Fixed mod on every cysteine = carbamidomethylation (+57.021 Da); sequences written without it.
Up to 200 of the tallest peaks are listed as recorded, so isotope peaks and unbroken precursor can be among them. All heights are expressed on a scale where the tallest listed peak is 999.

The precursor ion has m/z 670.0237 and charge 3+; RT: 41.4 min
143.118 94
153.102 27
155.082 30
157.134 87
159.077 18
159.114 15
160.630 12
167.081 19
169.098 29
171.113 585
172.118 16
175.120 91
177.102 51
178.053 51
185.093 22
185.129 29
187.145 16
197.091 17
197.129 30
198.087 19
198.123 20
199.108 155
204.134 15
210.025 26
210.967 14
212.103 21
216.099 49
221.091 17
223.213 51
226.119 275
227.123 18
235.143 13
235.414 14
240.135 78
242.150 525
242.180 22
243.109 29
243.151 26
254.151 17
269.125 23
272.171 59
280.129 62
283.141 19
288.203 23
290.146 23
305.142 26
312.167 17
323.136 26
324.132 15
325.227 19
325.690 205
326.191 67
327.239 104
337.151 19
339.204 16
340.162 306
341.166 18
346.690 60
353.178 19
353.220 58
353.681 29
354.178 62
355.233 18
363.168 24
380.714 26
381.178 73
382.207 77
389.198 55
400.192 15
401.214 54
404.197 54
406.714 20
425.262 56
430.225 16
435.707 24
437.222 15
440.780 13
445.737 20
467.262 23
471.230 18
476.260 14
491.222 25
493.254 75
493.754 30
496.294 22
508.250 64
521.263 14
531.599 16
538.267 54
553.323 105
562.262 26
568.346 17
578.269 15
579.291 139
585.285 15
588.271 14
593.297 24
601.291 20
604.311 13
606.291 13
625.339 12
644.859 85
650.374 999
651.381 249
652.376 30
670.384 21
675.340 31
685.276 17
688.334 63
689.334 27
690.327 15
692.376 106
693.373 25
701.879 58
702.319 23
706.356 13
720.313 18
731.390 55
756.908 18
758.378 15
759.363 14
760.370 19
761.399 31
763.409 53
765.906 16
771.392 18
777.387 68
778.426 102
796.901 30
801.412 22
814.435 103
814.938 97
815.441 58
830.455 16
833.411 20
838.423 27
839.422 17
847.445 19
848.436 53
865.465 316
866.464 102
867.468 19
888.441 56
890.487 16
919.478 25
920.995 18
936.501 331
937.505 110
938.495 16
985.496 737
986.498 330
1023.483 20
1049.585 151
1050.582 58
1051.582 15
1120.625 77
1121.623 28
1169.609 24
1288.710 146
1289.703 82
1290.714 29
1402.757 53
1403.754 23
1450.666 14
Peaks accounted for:
155.082 → a(2)
175.120 → y(1)
226.119 → PGA internal
227.123 → PGA internal iso1
240.135 → PAA internal
280.129 → b(3)
283.141 → NPA internal
288.203 → y(2)
325.690 → y(6)^2
326.191 → y(6)^2 iso1
340.162 → PQN internal
341.166 → PQN internal iso1
353.220 → PAAL internal
354.178 → NPAA internal
363.168 → b(4)-18
381.178 → b(4)
425.262 → y(3)
476.260 → PGAHI internal
496.294 → y(4)
508.250 → PQNPA internal
553.323 → y(5)
579.291 → PQNPAA internal
588.271 → b(6)-18
606.291 → b(6)
644.859 → y(13)^2
650.374 → y(6)
651.381 → y(6) iso1
701.879 → y(14)^2
702.319 → b(7)-18
756.908 → y(15)-18^2
761.399 → y(7)-17
765.906 → y(15)^2
778.426 → y(7)
814.435 → y(16)^2
814.938 → y(16)^2 iso1
815.441 → y(16)^2 iso2
847.445 → y(8)-18
848.436 → y(8)-17
865.465 → y(8)
866.464 → y(8) iso1
867.468 → y(8) iso2
919.478 → y(9)-17
936.501 → y(9)
937.505 → y(9) iso1
1049.585 → y(10)
1050.582 → y(10) iso1
1051.582 → y(10) iso2
1120.625 → y(11)
1121.623 → y(11) iso1
1288.710 → y(13)
1289.703 → y(13) iso1
1290.714 → y(13) iso2
1402.757 → y(14)
1403.754 → y(14) iso1
Putative peptide: [Gln->pyro-Glu]-QAPTPQNPAALASQPGAHIR (prob. 0.90)
PTMs: cyclisation to pyroglutamate on the N-terminus
Molecular formula: C87H138N28O27
Monoisotopic mass: 2007.0286 Da
Precursor mass error: +10.3 ppm
Share of listed intensity explained: 50%
Cleavages seen: 16 of 19
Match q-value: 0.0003
Precursor neutral mass: 2007.049 Da
Looks chimeric with: AVAIPSISAEPER/2 at m/z 670.37, with b(2) 171.113, b(3) 242.150, b(4) 355.233, y(3) 401.214, y(5) 601.291, y(7) 801.412, y(8) 888.441, y(9) 985.496, y(11) 1169.609

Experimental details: Sampled organism(s): Verticillium dahliae JR2. Mycelia grown 2 days in simulated xylem medium in light; GFP-trap pull-down; chloroform-methanol extraction; trypsin digestion with RapiGest; StageTip cleanup; LC-MS/MS on Q Exactive HF (HCD); MaxQuant/Perseus label-free analysis. Experimental condition: strain: JR2; material: mycelium; medium: simulated xylem medium (liquid); time: 2 days. Proteins were cut into peptides with trypsin. The spectra come from Q Exactive HF, and fragmentation was by HCD.